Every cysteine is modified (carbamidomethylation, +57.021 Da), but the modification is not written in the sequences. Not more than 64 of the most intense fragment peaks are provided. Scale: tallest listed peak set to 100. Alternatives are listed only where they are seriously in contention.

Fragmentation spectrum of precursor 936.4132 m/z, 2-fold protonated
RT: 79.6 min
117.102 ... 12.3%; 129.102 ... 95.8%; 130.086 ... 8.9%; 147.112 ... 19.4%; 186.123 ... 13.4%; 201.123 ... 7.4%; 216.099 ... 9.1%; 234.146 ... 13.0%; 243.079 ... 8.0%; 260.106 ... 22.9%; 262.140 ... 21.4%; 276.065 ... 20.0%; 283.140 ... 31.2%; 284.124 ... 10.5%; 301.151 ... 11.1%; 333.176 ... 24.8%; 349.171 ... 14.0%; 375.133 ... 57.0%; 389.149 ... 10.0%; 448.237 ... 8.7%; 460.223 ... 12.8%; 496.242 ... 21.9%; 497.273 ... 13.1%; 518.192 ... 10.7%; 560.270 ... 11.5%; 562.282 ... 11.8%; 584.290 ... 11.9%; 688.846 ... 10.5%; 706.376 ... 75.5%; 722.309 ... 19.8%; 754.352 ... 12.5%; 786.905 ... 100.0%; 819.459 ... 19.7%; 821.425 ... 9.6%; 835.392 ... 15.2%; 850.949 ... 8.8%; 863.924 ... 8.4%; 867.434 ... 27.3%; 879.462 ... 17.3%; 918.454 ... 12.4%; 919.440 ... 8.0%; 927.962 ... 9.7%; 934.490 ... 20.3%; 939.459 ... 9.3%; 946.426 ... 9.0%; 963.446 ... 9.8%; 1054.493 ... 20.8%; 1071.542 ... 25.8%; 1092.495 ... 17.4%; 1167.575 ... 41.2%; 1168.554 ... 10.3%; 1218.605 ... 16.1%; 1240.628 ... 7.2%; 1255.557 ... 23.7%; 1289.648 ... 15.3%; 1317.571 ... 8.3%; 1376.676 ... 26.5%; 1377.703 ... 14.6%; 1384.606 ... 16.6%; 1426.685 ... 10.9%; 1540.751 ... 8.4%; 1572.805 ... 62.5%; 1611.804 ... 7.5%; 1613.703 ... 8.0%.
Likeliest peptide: VCDIEYEQLCNVDSK
Confidence in the match: near certain
Lower-ranked matches: none found
Modified residues: only the fixed ones; Elemental formula: C77H122N20O30S2; Calculated mass: 1870.8077 Da; Precursor mass error: +2.2 ppm; Bond coverage: 13 of 14; Precursor neutral mass: 1870.812 Da; Order not shown by the fragments: V1-C2
Interpreted peaks: 147.112 y1 +K, 234.146 y2 +S, 349.171 y3 +D, 448.237 y4 +V, 562.282 y5 +N, 722.309 y6 +C, 835.392 y7 +L, 963.446 y8 +Q, 1092.495 y9 +E, 1255.557 y10 +Y, 1384.606 y11 +E, 260.106 b2 +VC, 375.133 b3 +D, 129.102 y1-H2O, 130.086 y1-NH3, 946.426 y8-NH3, 389.149 internal CDI, 518.192 internal CDIE
Likely co-fragmented peptide: DGKPVSAFHDIPLYADK (2+, m/z 936.98): 262.140 y2, 301.151 b3, 333.176 y3, 496.242 y4, 497.273 b5, 706.376 y6, 819.459 y7, 934.490 y8, 1054.493 b10, 1071.542 y9, 1167.575 b11, 1218.605 y10, 1289.648 y11, 1376.676 y12, 1377.703 b13, 1572.805 y14, 1611.804 b15

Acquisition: The protease here was trypsin. Fragmented by HCD.